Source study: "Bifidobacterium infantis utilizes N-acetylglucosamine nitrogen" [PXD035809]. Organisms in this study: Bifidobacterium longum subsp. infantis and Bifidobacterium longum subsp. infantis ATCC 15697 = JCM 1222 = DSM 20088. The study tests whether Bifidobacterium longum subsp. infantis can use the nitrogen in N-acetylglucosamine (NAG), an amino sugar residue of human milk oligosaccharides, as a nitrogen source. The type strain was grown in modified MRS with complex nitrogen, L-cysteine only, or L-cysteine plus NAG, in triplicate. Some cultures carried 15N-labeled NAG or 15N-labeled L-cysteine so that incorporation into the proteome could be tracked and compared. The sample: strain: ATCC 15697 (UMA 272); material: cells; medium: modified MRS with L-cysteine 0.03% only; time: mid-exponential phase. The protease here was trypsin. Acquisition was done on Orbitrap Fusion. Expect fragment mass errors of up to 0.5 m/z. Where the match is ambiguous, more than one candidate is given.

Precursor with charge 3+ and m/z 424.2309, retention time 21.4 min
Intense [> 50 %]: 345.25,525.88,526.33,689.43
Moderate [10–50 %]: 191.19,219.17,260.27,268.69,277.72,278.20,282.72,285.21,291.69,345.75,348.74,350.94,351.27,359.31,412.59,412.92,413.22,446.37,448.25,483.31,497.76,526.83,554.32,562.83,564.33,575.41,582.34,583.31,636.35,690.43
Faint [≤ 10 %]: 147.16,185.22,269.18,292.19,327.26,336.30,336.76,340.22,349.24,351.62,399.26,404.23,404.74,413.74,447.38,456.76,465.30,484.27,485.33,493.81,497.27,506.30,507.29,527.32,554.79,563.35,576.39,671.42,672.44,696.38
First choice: FHPTVNESVIK
How sure: near certain
Calculated mass: 1269.6717 Da; Matched intensity: 45%; Cleavages seen: 8 of 10; Taxon: Bifidobacterium longum; Order not fixed by the main ion series: F1-H2, P3-T4
Marked peaks: y1 = 147.16; y2 = 260.27; b5-18^2+ = 282.72; b2 = 285.21; b5^2+ = 291.69; y6-18^2+ = 336.30; y6^2+ = 345.25; b6^2+ = 348.74; y3 = 359.31; b7^2+ = 413.22; y4 = 446.37; y4 M+1 = 447.38; b8^2+ = 456.76; b4-18 = 465.30; b4 = 483.31; b4 M+1 = 484.27; y9^2+ = 493.81; b9^2+ = 506.30; b5-18 = 564.33; y5 = 575.41; y5 M+1 = 576.39; b5 = 582.34; b5 M+1 = 583.31; y6-18 = 671.42; y6-17 = 672.44; y6 = 689.43; y6 M+1 = 690.43; b6 = 696.38